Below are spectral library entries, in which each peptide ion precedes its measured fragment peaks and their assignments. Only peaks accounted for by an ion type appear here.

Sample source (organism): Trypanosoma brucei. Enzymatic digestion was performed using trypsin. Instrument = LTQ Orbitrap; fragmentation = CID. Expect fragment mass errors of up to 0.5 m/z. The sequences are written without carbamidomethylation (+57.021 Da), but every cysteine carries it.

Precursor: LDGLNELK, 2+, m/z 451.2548
201.07, 0.043 = a2
229.02, 0.137 = b2
260.25, 0.057 = y2
286.13, 0.027 = b3
442.33, 1.000 = precursor-H2O(2+)
503.28, 0.228 = y4
504.27, 0.032 = y4 iso1
616.44, 0.033 = y5
624.32, 0.063 = b6-H2O
673.34, 0.660 = y6
674.47, 0.157 = y6 iso1
737.40, 0.035 = b7-H2O
788.47, 0.150 = y7
789.55, 0.023 = y7 iso1
Posterior probability: 0.99

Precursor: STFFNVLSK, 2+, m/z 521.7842
189.15, 0.021 = b2
234.20, 0.038 = y2
318.12, 0.068 = b3-H2O
347.24, 0.040 = y3
427.92, 0.294 = y7(2+)
446.34, 0.025 = y4
478.40, 0.040 = y8(2+)
512.67, 1.000 = precursor-H2O(2+)
560.42, 0.046 = y5
696.41, 0.032 = b6
707.34, 0.224 = y6
708.41, 0.028 = y6 iso1
792.42, 0.037 = b7-NH3
809.30, 0.025 = b7
854.42, 0.433 = y7
855.56, 0.064 = y7 iso1
Posterior probability: 0.99

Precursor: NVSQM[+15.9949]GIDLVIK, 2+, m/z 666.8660
214.00, 0.208 = b2
359.42, 0.187 = y3
429.34, 0.092 = b4
560.32, 0.604 = y10(2+)
576.27, 0.354 = b5
577.29, 0.130 = b5 iso1
746.17, 0.096 = b7
757.45, 0.368 = y7
861.34, 0.139 = b8
904.39, 0.387 = y8
1073.57, 0.269 = b10
1119.57, 1.000 = y10
Posterior probability: 0.99

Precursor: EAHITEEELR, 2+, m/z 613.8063
288.29, 0.218 = y2
320.17, 0.097 = b3-H2O
338.21, 0.052 = b3
417.41, 0.082 = y3
433.29, 0.160 = b4-H2O
451.25, 0.072 = b4
513.86, 0.610 = y8(2+)
534.31, 0.047 = b5-H2O
546.42, 0.084 = y4
552.58, 0.092 = b5
553.41, 0.029 = b5 iso1
604.83, 1.000 = precursor-H2O(2+)
663.48, 0.030 = b6-H2O
675.42, 0.067 = y5
676.54, 0.027 = y5 iso1
776.36, 0.564 = y6
777.50, 0.225 = y6 iso1
792.40, 0.034 = b7-H2O
889.49, 0.166 = y7
890.46, 0.119 = y7 iso1
921.43, 0.102 = b8-H2O
922.56, 0.062 = b8-H2O iso1
939.43, 0.057 = b8
940.41, 0.040 = b8 iso1
1034.65, 0.026 = b9-H2O
1052.57, 0.032 = b9
Posterior probability: 0.99

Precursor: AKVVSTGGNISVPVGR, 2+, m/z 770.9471
299.28, 0.045 = b3
410.31, 0.066 = y4-H2O
428.28, 1.000 = y4
429.41, 0.111 = y4 iso1
527.42, 0.097 = y5
528.33, 0.028 = y5 iso1
614.34, 0.362 = y6
727.40, 0.110 = y7
841.51, 0.044 = y8
842.60, 0.031 = y8 iso1
898.62, 0.128 = y9
927.60, 0.192 = b10
928.53, 0.034 = b10 iso1
955.57, 0.418 = y10
956.47, 0.103 = y10 iso1
1014.48, 0.053 = b11
1056.55, 0.151 = y11
1057.56, 0.084 = y11 iso1
1095.59, 0.115 = b12-H2O
1113.57, 0.794 = b12
1114.66, 0.307 = b12 iso1
1143.60, 0.380 = y12
1144.62, 0.196 = y12 iso1
1242.64, 0.254 = y13
1243.76, 0.149 = y13 iso1
1341.72, 0.146 = y14
1342.86, 0.087 = y14 iso1
Posterior probability: 0.99

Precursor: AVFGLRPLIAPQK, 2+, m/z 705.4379
258.13, 0.034 = y2-NH3
372.29, 0.312 = y3
373.44, 0.034 = y3 iso1
425.27, 0.062 = y4-H2O
426.45, 0.023 = y4-H2O iso1
443.31, 0.177 = y4
444.36, 0.022 = y4 iso1
546.83, 0.022 = y10(2+)
556.26, 0.044 = y5
620.44, 0.156 = y11(2+)
644.44, 0.138 = b6
645.57, 0.028 = b6 iso1
766.46, 0.100 = y7
922.75, 0.039 = y8
939.61, 0.076 = a9
967.59, 0.404 = b9
968.68, 0.188 = b9 iso1
1010.68, 0.068 = a10
1038.61, 1.000 = b10
1039.71, 0.494 = b10 iso1
1092.67, 0.035 = y10
1239.73, 0.034 = y11
1240.83, 0.016 = y11 iso1
1263.70, 0.111 = b12
1264.88, 0.102 = b12 iso1
Posterior probability: 0.99